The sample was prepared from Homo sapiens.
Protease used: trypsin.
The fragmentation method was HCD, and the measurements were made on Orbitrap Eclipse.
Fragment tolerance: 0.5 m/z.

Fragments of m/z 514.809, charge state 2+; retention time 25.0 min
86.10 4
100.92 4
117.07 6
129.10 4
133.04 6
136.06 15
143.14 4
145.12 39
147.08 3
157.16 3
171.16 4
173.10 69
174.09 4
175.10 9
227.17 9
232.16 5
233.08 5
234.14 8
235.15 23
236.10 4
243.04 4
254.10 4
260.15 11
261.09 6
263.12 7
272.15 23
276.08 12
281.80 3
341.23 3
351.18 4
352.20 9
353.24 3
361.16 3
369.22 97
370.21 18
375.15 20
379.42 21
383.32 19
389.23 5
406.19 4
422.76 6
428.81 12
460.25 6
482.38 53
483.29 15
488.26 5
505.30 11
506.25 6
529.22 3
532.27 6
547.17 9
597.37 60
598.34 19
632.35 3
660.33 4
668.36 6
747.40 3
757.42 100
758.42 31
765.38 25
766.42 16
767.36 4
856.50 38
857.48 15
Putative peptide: DRPLTVSLK (high, 95%)
Elemental formula: C45H81N13O14
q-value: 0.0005
Protein's organism: Homo sapiens
Precursor neutral mass: 1027.603 Da
Fragment ions:
y7 757.42
b3 369.22
b4 482.38
y7 M+1 758.42
b2 272.15
y7(2+) 379.42
b3 M+1 370.21
b4 M+1 483.29
y2 260.15
b3-NH3 352.20
b3-H2O 351.18
Imm-L/I 86.10
y1-H2O 129.10
b2-H2O 254.10
y6 660.33
y1 147.08
y5-H2O 529.22
a3 341.23
b3-NH3 M+1 353.24